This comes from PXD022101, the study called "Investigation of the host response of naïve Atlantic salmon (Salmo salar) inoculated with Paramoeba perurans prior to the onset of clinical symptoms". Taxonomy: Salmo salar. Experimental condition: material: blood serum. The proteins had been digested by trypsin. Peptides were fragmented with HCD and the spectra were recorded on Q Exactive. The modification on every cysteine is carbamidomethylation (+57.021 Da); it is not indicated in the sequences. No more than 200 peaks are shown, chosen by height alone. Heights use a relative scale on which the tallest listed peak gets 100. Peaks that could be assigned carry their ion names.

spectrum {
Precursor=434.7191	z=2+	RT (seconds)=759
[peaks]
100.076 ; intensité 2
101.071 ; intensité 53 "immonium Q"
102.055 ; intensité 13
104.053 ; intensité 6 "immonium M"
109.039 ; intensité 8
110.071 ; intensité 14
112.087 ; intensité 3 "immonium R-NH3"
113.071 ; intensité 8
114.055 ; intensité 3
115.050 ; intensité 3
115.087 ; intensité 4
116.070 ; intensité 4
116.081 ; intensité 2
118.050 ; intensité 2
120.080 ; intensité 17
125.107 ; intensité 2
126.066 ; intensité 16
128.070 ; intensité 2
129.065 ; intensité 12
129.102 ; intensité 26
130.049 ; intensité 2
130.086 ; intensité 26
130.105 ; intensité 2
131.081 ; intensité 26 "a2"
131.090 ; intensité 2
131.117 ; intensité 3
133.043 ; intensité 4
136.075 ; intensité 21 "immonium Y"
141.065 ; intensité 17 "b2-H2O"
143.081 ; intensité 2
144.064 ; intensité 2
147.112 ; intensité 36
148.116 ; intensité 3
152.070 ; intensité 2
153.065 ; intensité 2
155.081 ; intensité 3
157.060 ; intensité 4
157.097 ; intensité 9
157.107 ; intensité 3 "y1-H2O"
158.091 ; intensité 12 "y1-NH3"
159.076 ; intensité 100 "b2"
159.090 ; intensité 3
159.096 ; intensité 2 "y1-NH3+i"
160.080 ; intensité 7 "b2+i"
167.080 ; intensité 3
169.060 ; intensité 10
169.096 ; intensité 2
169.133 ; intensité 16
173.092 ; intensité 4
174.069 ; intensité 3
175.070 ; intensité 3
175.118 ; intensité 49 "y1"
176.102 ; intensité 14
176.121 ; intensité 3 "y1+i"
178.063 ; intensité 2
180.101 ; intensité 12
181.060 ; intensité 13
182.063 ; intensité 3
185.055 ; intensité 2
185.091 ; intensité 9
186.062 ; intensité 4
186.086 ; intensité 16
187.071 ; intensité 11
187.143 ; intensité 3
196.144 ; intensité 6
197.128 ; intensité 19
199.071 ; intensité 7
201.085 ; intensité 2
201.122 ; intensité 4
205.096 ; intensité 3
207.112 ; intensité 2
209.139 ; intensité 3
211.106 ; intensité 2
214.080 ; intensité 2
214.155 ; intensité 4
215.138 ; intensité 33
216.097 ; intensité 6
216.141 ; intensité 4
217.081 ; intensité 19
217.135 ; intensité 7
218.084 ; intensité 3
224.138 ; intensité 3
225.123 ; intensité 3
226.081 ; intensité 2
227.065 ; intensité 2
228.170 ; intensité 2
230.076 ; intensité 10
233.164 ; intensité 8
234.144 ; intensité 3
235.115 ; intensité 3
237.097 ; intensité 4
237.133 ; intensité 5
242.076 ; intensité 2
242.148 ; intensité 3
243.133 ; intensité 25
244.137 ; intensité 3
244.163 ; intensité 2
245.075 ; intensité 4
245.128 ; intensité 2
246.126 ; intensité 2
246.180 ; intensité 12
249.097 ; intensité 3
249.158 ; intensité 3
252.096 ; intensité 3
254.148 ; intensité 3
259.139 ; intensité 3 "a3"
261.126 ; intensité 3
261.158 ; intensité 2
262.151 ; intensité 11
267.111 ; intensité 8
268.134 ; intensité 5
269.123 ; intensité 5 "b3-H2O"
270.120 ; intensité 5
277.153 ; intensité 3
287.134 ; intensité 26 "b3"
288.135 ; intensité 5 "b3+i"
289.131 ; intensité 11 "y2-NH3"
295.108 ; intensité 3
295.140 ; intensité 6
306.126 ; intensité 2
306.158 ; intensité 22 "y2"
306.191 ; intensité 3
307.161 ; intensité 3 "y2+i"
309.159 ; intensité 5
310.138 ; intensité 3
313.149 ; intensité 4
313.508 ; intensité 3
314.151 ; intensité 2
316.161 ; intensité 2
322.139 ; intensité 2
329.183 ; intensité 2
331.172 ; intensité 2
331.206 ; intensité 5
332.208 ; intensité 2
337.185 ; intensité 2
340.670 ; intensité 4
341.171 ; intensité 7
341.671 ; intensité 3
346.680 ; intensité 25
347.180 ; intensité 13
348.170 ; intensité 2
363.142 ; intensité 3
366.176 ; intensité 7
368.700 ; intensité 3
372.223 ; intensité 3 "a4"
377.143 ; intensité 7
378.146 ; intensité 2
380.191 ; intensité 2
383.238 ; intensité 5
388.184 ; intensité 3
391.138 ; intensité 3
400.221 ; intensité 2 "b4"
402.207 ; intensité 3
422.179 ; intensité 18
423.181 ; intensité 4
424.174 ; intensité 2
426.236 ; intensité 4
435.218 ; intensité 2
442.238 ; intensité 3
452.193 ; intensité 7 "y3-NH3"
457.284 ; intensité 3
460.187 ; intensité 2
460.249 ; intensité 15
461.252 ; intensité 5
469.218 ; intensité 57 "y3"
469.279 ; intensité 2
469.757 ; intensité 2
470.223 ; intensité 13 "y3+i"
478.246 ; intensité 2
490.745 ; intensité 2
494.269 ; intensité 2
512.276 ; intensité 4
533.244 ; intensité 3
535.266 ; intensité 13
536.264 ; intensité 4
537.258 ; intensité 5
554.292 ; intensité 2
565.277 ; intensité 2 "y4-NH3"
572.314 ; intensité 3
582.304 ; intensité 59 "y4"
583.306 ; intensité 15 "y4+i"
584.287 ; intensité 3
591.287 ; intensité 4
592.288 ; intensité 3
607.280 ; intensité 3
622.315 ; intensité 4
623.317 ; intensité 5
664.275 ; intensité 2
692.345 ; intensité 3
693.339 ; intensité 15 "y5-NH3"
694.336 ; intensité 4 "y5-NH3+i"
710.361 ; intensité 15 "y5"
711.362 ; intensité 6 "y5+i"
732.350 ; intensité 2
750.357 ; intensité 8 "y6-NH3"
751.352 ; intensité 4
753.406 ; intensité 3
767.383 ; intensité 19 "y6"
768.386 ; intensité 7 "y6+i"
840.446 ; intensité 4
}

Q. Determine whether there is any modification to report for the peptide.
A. Nope.

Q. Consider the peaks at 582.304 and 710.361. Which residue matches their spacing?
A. The gap comes to 128.057. The residue that fits is glutamine (Q), residue mass 128.059.

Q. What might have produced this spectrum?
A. TGQIYMR
ID confidence: 99%